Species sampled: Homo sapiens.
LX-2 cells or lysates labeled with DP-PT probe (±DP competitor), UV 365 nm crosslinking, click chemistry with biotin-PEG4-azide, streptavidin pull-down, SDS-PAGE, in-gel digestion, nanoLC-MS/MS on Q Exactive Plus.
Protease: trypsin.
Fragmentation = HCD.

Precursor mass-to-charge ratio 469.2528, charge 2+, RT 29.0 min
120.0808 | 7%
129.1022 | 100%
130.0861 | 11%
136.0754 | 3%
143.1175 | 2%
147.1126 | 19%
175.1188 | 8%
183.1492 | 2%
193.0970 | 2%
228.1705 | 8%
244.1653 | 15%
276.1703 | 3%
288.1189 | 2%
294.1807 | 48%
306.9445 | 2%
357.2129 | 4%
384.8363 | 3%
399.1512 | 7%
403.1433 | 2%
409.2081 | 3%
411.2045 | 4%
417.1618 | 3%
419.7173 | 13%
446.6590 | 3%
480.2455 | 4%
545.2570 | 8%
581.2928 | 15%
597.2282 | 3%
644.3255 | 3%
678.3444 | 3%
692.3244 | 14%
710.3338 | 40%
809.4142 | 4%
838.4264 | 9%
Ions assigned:
120.0808 → imm. F
129.1022 → y1-H2O
130.0861 → y1-NH3
147.1126 → y1
228.1705 → b2
276.1703 → y2-H2O
288.1189 → int(TAD)
294.1807 → y2
357.2129 → b3
409.2081 → y3
411.2045 → y7-NH3++
417.1618 → int(ETAD)
419.7173 → y7++
480.2455 → y4
581.2928 → y5
644.3255 → b6
692.3244 → y6-H2O
710.3338 → y6
838.4264 → y7
Call: VKETADFK
How sure: 0.99
Chemical formula: C42H68N10O14 | Calculated monoisotopic mass: 936.4916 Da | Precursor error: -0.6 ppm | Explained intensity: 82% | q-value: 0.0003 | Source protein: Filamin-A (FLNA, P21333) | Residues: 497-504 | Observed mass: 936.491 Da